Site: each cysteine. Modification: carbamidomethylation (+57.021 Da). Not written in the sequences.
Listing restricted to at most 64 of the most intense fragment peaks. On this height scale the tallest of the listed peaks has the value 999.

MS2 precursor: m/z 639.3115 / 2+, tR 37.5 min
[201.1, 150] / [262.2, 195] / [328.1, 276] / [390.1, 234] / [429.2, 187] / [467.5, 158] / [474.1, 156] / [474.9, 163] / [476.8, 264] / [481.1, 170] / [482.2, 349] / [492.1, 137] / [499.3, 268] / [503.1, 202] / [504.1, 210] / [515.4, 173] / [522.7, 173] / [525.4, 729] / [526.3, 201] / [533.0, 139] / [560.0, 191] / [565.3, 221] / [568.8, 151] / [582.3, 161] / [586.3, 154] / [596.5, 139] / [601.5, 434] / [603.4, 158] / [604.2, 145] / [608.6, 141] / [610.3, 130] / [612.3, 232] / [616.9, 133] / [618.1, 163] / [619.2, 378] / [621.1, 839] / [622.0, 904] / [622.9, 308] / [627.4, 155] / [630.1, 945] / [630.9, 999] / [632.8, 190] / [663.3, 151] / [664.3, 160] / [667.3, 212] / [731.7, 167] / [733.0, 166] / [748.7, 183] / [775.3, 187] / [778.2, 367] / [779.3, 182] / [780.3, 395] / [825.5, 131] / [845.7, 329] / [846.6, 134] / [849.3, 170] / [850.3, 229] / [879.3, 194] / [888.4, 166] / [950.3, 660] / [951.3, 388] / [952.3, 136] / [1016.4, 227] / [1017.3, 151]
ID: DIVTADCLQSR
P(correct): 0.99
Runners-up: none
Mods: only the fixed ones; Molecular formula: C51H88N16O20S; Monoisotopic mass: 1276.6082 Da; Intensity explained: 33%; Cleavages seen: 8 of 10; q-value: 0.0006; Precursor neutral mass: 1276.608 Da
Assigned peaks: a2 201.1 | y2 262.2 | b3 328.1 | y3 390.1 | b4 429.2 | y4 503.1 | y9(2+) 525.4 | parent-H2O(2+) 630.1 | y5 663.3 | b7 775.3 | y6 778.2 | y6 iso1 779.3 | y7 849.3 | b8 888.4 | y8 950.3 | y8 iso1 951.3 | b9 1016.4 | b9 iso1 1017.3

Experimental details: Digestion of the proteins employed trypsin. For these spectra the fragmentation method was CID. Fragment masses are of low resolution, good to about 0.5 m/z.